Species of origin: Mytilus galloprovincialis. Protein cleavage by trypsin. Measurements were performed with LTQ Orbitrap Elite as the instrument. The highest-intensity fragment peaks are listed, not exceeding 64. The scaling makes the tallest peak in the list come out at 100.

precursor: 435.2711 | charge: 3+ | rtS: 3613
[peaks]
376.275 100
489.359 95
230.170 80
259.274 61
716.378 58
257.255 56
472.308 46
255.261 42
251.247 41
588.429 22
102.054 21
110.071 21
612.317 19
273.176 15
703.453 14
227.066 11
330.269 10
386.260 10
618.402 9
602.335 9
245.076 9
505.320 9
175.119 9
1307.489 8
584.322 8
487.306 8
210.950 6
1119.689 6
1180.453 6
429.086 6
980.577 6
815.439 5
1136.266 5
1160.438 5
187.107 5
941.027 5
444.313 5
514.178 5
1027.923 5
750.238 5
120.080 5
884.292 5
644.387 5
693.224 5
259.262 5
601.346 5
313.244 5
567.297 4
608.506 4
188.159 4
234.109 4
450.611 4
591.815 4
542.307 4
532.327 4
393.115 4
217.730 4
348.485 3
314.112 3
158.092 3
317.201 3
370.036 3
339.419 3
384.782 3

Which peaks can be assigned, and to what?
102.054 E immonium | 230.170 intact tag | 376.275 y(1) | 444.313 a(2) | 472.308 b(2) | 489.359 y(2) | 584.322 b(3)-NH3 | 588.429 y(3) | 601.346 b(3) | 602.335 int K[+229.1629]ED | 703.453 y(4) | 716.378 b(4) | 815.439 b(5)

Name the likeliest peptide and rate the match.
1. NK[+229.1629]EDVLK[+229.1629] (confidence 98%)

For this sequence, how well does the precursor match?
Theoretical m/z = 435.2710, thus error = +0.1 ppm.

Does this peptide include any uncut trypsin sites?
n = 1; after K2.

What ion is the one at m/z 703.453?
m/z 703.453 is assigned as y(4), that is, the last 4 residues (DVLK), charge 1+.